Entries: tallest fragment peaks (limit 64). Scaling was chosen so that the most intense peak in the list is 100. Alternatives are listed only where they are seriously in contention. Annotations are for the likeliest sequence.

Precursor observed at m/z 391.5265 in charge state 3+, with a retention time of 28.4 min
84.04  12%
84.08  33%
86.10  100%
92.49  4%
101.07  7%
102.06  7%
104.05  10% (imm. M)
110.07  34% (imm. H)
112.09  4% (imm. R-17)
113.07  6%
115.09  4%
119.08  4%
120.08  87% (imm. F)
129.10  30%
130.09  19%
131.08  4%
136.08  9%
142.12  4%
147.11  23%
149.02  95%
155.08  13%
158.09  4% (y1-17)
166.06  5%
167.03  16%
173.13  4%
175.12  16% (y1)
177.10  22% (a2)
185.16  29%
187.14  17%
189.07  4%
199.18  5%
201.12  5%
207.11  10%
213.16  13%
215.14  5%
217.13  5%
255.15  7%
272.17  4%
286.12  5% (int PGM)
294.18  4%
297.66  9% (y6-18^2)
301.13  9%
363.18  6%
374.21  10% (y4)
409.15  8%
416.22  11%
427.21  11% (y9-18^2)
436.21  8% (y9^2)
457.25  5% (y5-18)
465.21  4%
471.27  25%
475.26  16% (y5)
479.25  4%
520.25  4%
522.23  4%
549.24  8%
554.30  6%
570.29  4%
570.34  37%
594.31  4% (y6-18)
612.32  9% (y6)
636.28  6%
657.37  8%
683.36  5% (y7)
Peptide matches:
- GFPGMAHTGAAR (0.99)
Mods: none | Formula: C50H77N17O14S | Precursor error: +1.7 ppm | Share of listed intensity explained: 28% | Cleavages seen: 6 of 11 | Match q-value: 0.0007 | Protein match: Peroxisomal trans-2-enoyl-CoA reductase (PECR, A0A671YLE6) | Organism: Sparus aurata

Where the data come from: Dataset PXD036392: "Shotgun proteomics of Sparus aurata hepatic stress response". Source organism: Sparus aurata. Liver proteins extracted in urea/thiourea/CHAPS, cleaned up, SP3 digestion with Trypsin/LysC; 500 ng peptides on nanoLC (50 cm C18 EASY-Spray) coupled to Q Exactive, positive-mode DDA top-10 HCD, label-free. Enzyme: trypsin. Recorded on Q Exactive.